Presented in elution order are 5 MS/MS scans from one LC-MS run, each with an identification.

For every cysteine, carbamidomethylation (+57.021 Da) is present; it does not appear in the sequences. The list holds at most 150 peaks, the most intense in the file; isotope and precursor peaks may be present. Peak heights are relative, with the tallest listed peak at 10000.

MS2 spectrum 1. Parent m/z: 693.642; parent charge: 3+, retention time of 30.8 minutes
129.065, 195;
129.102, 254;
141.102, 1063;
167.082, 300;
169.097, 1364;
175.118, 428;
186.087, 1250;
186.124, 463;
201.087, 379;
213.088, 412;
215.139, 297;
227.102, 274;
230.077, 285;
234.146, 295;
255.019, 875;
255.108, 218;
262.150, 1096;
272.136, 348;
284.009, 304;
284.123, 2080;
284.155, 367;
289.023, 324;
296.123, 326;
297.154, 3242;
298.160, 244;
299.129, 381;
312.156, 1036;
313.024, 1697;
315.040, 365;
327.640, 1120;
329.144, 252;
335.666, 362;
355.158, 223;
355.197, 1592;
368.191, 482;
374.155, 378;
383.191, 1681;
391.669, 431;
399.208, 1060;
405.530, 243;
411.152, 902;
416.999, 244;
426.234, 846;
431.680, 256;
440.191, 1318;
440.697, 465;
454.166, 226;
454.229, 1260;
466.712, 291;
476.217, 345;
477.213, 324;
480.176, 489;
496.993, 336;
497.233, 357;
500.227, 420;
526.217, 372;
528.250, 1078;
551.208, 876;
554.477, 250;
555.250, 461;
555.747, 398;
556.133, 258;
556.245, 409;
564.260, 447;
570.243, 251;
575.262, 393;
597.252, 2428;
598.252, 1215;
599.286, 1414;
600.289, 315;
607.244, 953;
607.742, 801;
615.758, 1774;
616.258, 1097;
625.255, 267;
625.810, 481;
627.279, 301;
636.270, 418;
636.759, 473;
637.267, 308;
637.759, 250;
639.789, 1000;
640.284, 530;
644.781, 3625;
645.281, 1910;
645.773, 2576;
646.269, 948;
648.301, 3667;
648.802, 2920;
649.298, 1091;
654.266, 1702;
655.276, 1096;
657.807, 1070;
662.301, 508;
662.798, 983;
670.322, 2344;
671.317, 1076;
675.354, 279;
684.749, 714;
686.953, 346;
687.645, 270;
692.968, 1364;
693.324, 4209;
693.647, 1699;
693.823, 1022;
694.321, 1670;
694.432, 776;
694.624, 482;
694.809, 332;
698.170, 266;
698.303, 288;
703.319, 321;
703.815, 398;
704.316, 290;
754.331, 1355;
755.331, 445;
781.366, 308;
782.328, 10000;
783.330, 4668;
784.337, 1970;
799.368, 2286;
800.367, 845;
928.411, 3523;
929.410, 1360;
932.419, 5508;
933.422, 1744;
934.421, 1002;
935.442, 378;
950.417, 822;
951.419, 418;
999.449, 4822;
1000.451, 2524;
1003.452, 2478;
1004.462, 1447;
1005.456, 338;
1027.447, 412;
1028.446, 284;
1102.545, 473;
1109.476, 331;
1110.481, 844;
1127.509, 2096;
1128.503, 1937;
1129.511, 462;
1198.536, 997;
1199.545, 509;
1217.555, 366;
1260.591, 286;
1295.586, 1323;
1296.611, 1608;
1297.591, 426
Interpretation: (ac)-PGEDSAGQPAQAEEAAEHSR 90%
Organism: Homo sapiens
Peak assignments: 175.118 -> y_1, 262.150 -> y_2, 399.208 -> y_3, 528.250 -> y_4, 599.286 -> y_5, 670.322 -> y_6, 335.666 -> y_6++, 799.368 -> y_7, 928.411 -> y_8, 999.449 -> y_9, 500.227 -> y_9++, 1127.509 -> y_10, 564.260 -> y_10++, 1198.536 -> y_11, 1295.586 -> y_12, 648.301 -> y_12++, 781.366 -> y_7-H2O, 391.669 -> y_7-NH3++, 1110.481 -> y_10-NH3, 555.250 -> y_10-H2O++, 639.789 -> y_12-NH3++, 703.319 -> y_13-H2O++, 703.815 -> y_13-NH3++, 169.097 -> a_2, 687.645 -> precursor-H2O+++, 297.154 -> internal QPA, 329.144 -> internal QAE, 368.191 -> internal PAQA, 497.233 -> internal PAQAE, 298.160 -> internal QPA 13C, 555.747 -> y_10-H2O++ 13C, 556.245 -> y_10-H2O++ 13C2, 600.289 -> y_5 13C, 648.802 -> y_12++ 13C, 649.298 -> y_12++ 13C2, 704.316 -> y_13-NH3++ 13C, 800.367 -> y_7 13C, 929.410 -> y_8 13C, 1000.451 -> y_9 13C, 1128.503 -> y_10 13C, 1129.511 -> y_10 13C2, 1199.545 -> y_11 13C

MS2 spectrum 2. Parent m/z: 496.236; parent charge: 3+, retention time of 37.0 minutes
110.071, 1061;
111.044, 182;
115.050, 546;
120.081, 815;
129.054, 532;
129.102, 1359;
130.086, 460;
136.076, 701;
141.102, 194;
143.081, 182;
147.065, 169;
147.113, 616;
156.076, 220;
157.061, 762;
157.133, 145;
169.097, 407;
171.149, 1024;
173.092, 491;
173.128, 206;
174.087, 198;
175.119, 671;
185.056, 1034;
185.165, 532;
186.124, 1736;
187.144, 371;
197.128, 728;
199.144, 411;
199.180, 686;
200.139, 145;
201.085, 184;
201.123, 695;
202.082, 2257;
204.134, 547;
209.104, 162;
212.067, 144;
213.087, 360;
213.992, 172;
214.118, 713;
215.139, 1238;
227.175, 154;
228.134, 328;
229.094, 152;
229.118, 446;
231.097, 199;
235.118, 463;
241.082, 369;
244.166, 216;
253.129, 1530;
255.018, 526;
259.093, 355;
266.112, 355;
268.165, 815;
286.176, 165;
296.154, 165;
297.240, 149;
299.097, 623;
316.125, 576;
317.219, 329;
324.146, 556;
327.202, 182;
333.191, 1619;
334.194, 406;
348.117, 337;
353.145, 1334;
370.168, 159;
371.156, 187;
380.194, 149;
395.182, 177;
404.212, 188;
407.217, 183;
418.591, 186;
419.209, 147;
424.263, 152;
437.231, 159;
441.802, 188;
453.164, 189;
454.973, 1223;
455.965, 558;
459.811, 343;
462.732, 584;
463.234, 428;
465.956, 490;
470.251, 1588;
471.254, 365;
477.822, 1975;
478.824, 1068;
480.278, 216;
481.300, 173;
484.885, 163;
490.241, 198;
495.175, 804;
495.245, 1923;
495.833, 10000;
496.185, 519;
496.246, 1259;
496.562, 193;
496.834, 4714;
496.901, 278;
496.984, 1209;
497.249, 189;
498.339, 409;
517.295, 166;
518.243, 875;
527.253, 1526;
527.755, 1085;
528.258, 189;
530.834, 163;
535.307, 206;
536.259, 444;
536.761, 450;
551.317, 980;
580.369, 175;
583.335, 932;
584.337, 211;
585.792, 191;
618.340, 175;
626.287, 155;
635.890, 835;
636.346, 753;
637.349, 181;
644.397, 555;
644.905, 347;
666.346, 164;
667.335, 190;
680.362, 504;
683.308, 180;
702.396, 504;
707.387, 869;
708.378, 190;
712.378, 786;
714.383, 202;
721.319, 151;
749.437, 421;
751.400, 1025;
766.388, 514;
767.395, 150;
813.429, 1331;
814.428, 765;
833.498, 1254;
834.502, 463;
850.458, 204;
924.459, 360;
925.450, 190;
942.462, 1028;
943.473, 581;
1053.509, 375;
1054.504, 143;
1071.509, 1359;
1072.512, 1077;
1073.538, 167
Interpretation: SNNVEETEIHWK picked at isotope +1 90%
Organism: Homo sapiens
Peak assignments: 147.113 -> y_1, 333.191 -> y_2, 470.251 -> y_3, 583.335 -> y_4, 712.378 -> y_5, 813.429 -> y_6, 407.217 -> y_6++, 942.462 -> y_7, 1071.509 -> y_8, 536.259 -> y_8++, 585.792 -> y_9++, 202.082 -> b_2, 316.125 -> b_3, 129.102 -> y_1-H2O, 130.086 -> y_1-NH3, 924.459 -> y_7-H2O, 462.732 -> y_7-H2O++, 1053.509 -> y_8-H2O, 527.253 -> y_8-H2O++, 185.056 -> b_2-NH3, 299.097 -> b_3-NH3, 174.087 -> a_2, 380.194 -> internal EIH, 437.231 -> internal IHW, 110.071 -> H immonium, 334.194 -> y_2 13C, 463.234 -> y_7-H2O++ 13C, 471.254 -> y_3 13C, 527.755 -> y_8-H2O++ 13C, 528.258 -> y_8-H2O++ 13C2, 536.761 -> y_8++ 13C, 584.337 -> y_4 13C, 814.428 -> y_6 13C, 943.473 -> y_7 13C, 1054.504 -> y_8-H2O 13C, 1072.512 -> y_8 13C

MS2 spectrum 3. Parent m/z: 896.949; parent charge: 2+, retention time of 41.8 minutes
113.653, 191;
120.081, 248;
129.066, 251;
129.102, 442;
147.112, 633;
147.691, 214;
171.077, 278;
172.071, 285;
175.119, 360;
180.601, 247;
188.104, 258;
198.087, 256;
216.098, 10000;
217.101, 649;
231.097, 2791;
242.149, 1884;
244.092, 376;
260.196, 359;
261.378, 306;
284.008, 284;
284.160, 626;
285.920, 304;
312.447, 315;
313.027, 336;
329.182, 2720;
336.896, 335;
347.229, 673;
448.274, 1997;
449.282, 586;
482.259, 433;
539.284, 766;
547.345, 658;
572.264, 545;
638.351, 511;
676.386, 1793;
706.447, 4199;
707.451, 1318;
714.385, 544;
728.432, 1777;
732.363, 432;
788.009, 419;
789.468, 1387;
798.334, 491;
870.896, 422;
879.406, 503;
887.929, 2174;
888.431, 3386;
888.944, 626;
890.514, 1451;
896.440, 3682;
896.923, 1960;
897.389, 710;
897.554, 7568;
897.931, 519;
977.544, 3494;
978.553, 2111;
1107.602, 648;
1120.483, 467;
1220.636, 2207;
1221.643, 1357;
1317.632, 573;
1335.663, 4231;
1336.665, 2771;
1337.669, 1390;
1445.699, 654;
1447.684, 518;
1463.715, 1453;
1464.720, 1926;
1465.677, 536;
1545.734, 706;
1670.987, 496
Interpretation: TNIQDNESTLEVTSLK picked at isotope +1 90%
Organism: Homo sapiens
Peak assignments: 147.112 -> y_1, 260.196 -> y_2, 347.229 -> y_3, 448.274 -> y_4, 547.345 -> y_5, 676.386 -> y_6, 789.468 -> y_7, 890.514 -> y_8, 977.544 -> y_9, 1220.636 -> y_11, 1335.663 -> y_12, 1463.715 -> y_13, 732.363 -> y_13++, 216.098 -> b_2, 329.182 -> b_3, 572.264 -> b_5, 129.102 -> y_1-H2O, 198.087 -> b_2-H2O, 798.334 -> b_7-NH3, 188.104 -> a_2, 887.929 -> precursor-NH3++, 242.149 -> internal IQ, 244.092 -> internal QD, 217.101 -> b_2 13C, 449.282 -> y_4 13C, 888.431 -> precursor-NH3++ 13C, 978.553 -> y_9 13C, 1221.643 -> y_11 13C, 1336.665 -> y_12 13C, 1337.669 -> y_12 13C2, 1464.720 -> y_13 13C

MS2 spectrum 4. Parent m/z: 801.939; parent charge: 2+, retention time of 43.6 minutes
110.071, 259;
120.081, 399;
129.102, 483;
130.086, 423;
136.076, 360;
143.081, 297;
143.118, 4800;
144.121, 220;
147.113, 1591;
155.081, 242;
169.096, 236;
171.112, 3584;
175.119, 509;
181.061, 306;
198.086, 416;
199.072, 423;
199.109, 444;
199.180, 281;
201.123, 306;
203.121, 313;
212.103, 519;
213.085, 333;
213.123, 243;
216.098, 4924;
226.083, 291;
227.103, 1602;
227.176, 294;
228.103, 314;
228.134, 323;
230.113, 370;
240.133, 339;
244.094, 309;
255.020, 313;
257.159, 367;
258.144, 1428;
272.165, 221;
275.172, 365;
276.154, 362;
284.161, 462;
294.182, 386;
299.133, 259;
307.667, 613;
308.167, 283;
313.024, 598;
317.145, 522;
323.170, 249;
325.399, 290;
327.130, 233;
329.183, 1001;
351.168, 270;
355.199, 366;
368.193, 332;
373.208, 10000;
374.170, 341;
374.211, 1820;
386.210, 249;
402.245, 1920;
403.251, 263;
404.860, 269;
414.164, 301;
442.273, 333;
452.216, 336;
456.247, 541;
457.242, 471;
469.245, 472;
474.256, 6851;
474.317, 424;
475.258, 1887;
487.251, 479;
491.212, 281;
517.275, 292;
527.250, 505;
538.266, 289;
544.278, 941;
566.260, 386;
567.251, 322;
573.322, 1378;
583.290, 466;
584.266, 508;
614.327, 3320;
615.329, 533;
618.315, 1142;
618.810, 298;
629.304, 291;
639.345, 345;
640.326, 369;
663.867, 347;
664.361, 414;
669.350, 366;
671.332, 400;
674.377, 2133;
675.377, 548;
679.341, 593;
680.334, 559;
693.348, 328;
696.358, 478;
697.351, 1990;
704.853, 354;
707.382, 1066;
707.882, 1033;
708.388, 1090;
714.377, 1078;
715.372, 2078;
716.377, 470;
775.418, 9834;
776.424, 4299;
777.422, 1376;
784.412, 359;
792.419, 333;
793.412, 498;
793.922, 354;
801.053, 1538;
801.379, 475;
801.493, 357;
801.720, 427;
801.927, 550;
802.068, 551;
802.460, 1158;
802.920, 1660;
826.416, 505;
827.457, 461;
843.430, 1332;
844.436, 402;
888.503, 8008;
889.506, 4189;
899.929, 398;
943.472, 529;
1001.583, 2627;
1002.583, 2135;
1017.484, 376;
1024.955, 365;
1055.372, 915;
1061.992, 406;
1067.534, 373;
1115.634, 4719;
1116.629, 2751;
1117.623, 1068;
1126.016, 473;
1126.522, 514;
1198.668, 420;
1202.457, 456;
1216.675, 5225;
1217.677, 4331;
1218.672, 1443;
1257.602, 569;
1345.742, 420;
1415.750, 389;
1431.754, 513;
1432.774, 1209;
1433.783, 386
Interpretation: GISQTNLITTVTPEK picked at isotope +1 90%
Organism: Homo sapiens
Peak assignments: 147.113 -> y_1, 276.154 -> y_2, 373.208 -> y_3, 474.256 -> y_4, 573.322 -> y_5, 674.377 -> y_6, 775.418 -> y_7, 888.503 -> y_8, 1001.583 -> y_9, 1115.634 -> y_10, 1216.675 -> y_11, 1431.754 -> y_13, 171.112 -> b_2, 258.144 -> b_3, 487.251 -> b_5, 714.377 -> b_7, 827.457 -> b_8, 129.102 -> y_1-H2O, 130.086 -> y_1-NH3, 355.199 -> y_3-H2O, 456.247 -> y_4-H2O, 1198.668 -> y_11-H2O, 663.867 -> y_12-H2O++, 664.361 -> y_12-NH3++, 707.382 -> y_13-H2O++, 240.133 -> b_3-H2O, 368.193 -> b_4-H2O, 584.266 -> b_6-NH3, 697.351 -> b_7-NH3, 143.118 -> a_2, 198.086 -> internal SQ-H2O, 199.109 -> internal TP, 199.180 -> internal LI-CO, 201.123 -> internal IS, 212.103 -> internal QT-H2O, 216.098 -> internal SQ, 227.103 -> internal PE, 227.176 -> internal LI, 228.134 -> internal NL, 230.113 -> internal QT, 299.133 -> internal SQT-H2O, 317.145 -> internal SQT, 329.183 -> internal ISQ, 457.242 -> internal QTNL, 144.121 -> a_2 13C, 374.211 -> y_3 13C, 475.258 -> y_4 13C, 675.377 -> y_6 13C, 707.882 -> y_13-H2O++ 13C, 708.388 -> y_13-H2O++ 13C2, 776.424 -> y_7 13C, 777.422 -> y_7 13C2, 889.506 -> y_8 13C, 1002.583 -> y_9 13C, 1116.629 -> y_10 13C, 1117.623 -> y_10 13C2, 1217.677 -> y_11 13C, 1218.672 -> y_11 13C2

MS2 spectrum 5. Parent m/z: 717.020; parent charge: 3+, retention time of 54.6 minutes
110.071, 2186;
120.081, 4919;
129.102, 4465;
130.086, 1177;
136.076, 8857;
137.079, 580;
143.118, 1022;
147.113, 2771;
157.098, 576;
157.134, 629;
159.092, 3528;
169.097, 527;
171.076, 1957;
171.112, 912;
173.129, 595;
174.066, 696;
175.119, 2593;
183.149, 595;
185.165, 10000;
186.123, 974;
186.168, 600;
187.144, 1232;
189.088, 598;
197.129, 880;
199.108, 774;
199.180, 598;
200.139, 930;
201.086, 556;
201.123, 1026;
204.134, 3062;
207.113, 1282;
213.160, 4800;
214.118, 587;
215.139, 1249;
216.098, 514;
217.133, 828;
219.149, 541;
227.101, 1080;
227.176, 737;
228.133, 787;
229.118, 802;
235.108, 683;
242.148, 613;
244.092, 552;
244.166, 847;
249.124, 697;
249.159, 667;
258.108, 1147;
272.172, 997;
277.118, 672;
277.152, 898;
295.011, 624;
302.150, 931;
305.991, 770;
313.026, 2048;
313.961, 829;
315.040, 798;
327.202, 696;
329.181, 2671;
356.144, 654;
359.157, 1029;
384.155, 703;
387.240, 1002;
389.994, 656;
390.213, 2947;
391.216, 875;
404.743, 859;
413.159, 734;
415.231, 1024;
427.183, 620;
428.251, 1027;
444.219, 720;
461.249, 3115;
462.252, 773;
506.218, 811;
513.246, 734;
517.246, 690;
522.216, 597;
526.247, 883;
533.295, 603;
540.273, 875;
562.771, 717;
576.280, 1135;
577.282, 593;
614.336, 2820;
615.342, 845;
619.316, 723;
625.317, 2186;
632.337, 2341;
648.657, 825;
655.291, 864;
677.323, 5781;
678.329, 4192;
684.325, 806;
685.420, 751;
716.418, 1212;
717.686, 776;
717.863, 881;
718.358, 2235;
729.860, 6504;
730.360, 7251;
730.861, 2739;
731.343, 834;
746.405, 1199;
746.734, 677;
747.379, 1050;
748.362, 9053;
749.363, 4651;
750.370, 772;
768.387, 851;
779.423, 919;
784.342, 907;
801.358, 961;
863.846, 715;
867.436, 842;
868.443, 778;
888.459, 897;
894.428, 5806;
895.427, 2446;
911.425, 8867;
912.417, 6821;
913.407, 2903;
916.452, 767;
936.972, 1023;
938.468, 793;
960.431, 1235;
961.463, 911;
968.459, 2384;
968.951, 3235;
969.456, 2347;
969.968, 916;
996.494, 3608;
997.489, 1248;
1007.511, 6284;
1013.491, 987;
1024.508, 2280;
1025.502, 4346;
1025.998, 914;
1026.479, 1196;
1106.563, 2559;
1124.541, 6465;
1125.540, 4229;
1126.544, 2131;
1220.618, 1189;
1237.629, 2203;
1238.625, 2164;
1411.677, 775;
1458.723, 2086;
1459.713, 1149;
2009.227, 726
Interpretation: VLSMGHLEEQLYATDAWGK picked at isotope +1 90%
Organism: Homo sapiens
Peak assignments: 147.113 -> y_1, 204.134 -> y_2, 390.213 -> y_3, 461.249 -> y_4, 576.280 -> y_5, 677.323 -> y_6, 748.362 -> y_7, 911.425 -> y_8, 1024.508 -> y_9, 968.459 -> y_17++, 213.160 -> b_2, 625.317 -> b_6, 867.436 -> b_8, 1124.541 -> b_10, 562.771 -> b_10++, 1237.629 -> b_11, 619.316 -> b_11++, 129.102 -> y_1-H2O, 130.086 -> y_1-NH3, 186.123 -> y_2-H2O, 444.219 -> y_4-NH3, 730.360 -> y_7-H2O, 731.343 -> y_7-NH3, 185.165 -> a_2, 173.129 -> internal LS-CO, 201.123 -> internal LS, 207.113 -> internal YA-CO, 235.108 -> internal YA, 242.148 -> internal QL, 249.159 -> internal LY-CO, 258.108 -> internal EQ, 277.152 -> internal LY, 359.157 -> internal ATDA, 413.159 -> internal SMGH, 110.071 -> H immonium, 136.076 -> Y immonium, 159.092 -> W immonium, 137.079 -> Y immonium 13C, 186.168 -> a_2 13C, 391.216 -> y_3 13C, 462.252 -> y_4 13C, 577.282 -> y_5 13C, 678.329 -> y_6 13C, 749.363 -> y_7 13C, 750.370 -> y_7 13C2, 868.443 -> b_8 13C, 1125.540 -> b_10 13C, 1126.544 -> b_10 13C2, 1238.625 -> b_11 13C

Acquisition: The sample comes from Homo sapiens. The peptides result from digestion with trypsin. Fragmentation: HCD.